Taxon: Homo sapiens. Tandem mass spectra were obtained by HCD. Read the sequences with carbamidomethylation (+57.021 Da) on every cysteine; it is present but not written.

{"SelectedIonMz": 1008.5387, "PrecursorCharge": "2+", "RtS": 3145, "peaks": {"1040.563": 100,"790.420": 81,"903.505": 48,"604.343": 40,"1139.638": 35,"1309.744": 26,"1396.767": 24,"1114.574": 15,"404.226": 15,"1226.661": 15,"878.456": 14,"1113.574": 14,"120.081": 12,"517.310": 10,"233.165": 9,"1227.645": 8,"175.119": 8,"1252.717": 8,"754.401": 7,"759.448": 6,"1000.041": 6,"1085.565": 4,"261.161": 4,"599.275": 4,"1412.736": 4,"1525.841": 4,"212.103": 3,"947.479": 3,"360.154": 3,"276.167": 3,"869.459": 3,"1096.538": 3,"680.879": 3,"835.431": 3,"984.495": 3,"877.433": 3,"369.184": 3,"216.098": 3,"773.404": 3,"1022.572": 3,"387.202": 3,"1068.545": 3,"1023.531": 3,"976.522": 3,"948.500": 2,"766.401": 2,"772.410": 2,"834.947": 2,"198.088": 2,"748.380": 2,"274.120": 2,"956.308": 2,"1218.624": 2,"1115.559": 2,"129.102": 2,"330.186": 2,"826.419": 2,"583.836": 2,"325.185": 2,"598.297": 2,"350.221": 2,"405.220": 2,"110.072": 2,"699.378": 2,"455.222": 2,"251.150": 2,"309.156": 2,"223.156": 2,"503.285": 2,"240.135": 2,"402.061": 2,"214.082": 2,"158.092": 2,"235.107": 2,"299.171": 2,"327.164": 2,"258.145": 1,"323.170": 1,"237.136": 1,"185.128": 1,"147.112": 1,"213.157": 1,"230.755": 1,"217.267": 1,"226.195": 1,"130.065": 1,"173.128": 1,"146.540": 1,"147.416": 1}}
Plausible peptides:
  LFSGSQSGLVHIWSLQTR | 0.99
PTMs: none
Chemical formula: C91H142N26O26
Monoisotopic mass: 2015.0589 Da
Precursor mass error: +2.0 ppm
Matched intensity: 85%
Bond coverage: 15 of 17
Precursor neutral mass: 2015.063 Da
Order taken from the database: L1-F2, S5-Q6
Marked peaks:
ion	m/z
imm. H	110.072
imm. F	120.081
y1-NH3	158.092
y1	175.119
int. SQ-H2O	198.088
int. SQ	216.098
int. HI-CO	223.156
a2	233.165
int. FS	235.107
int. VH	237.136
int. SGL-H2O	240.135
int. HI	251.150
int. SGL	258.145
b2	261.161
int. WS	274.120
y2	276.167
b3-H2O	330.186
int. LVH	350.221
int. SGSQ	360.154
b4-H2O	387.202
y3	404.226
b4	405.220
y4	517.310
y5	604.343
y13-NH3++	754.401
y6-H2O	772.410
y6-NH3	773.404
y6	790.420
y15++	834.947
y16-H2O++	869.459
b9	877.433
y16++	878.456
y7	903.505
b10	976.522
precursor-NH3++	1000.041
y8-H2O	1022.572
y8-NH3	1023.531
y8	1040.563
b11-NH3	1096.538
b11	1113.574
b11 13C	1114.574
y9	1139.638
b12	1226.661
y10	1252.717
y11	1309.744
y12	1396.767
b13	1412.736